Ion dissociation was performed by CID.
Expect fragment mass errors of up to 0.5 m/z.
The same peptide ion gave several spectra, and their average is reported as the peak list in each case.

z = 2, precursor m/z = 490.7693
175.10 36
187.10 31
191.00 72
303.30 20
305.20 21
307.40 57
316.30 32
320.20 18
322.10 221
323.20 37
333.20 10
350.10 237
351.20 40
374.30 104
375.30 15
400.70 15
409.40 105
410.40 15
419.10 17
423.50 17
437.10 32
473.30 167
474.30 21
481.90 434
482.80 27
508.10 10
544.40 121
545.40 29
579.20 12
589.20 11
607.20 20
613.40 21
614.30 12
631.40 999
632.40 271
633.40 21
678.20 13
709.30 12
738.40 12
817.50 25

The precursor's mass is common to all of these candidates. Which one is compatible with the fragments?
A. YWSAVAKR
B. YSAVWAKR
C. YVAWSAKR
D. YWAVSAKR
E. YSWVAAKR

A, sequence YWSAVAKR. Counting the matched b and y ions gives 14 for A, 8 for B, 7 for C, 10 for D and 9 for E.

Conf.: firm, 99%
Marked peaks: y1 (175.10); y2 (303.30); y3 (374.30); y4 (473.30); y5 (544.40); y6 (631.40); y6²⁺ (316.30); y7 (817.50); y7²⁺ (409.40); b2 (350.10); b3 (437.10); b5 (607.20); y6-H2O (613.40); a2 (322.10); prec-H2O²⁺ (481.90); b2 M+1 (351.20); y3 M+1 (375.30); y4 M+1 (474.30); y5 M+1 (545.40); y6 M+1 (632.40)